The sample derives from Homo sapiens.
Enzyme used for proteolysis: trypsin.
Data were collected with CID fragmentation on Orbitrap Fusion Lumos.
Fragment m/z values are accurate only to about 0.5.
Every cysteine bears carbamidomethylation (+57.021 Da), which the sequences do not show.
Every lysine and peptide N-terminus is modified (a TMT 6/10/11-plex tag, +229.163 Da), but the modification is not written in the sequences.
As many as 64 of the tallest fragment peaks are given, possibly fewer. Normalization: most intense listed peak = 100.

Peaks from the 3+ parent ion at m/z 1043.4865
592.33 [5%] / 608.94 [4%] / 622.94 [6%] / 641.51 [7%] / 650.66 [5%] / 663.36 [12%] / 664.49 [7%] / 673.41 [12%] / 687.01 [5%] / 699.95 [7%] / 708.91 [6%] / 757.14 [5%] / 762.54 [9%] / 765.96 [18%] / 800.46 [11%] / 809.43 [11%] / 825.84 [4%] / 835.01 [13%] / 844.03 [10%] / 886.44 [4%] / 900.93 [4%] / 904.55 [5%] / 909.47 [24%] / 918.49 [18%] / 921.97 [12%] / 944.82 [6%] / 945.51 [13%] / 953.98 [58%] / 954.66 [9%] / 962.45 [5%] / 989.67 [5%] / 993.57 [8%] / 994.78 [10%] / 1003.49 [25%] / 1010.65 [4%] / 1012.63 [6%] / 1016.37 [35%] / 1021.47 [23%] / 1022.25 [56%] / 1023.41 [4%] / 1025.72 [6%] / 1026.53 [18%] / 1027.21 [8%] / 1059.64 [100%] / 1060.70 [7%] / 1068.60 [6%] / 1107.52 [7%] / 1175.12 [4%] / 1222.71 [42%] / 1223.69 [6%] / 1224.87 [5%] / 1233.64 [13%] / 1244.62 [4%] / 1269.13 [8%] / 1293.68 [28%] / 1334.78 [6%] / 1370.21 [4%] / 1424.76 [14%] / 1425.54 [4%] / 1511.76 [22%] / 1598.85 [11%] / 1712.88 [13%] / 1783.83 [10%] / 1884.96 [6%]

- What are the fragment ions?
  663.36 y6; 762.54 y7; 962.45 y9; 1059.64 y10; 1222.71 y11; 1293.68 y12; 1424.76 y13; 1511.76 y14; 1598.85 y15; 1712.88 y16; 1783.83 y17; 1884.96 y18; 1068.60 y20++; 993.57 b7; 1107.52 b8; 1244.62 b9; 622.94 b9++; 673.41 b10++; 708.91 b11++; 765.96 b12++; 809.43 b13++; 918.49 b15++; 953.98 b16++; 1233.64 b21++; 1334.78 b23++; 1370.21 b24++; 844.03 b14-H2O++; 909.47 b15-H2O++; 1026.53 b17-H2O++; 1175.12 b20-H2O++; 664.49 y6 isotope; 1060.70 y10 isotope; 1223.69 y11 isotope

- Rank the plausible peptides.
  TM(ox)NNSAENHTANSSMAYPSLVAMASQR 0.99

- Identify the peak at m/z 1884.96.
  Identity of m/z 1884.96: y18 - the last 18 residues (TANSSMAYPSLVAMASQR), charge 1+.

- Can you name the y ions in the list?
  y6, y7, y9, y10, y11, y12, y13, y14, y15, y16, y17, y18 and y20.

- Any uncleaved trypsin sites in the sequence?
  Missed sites: 0.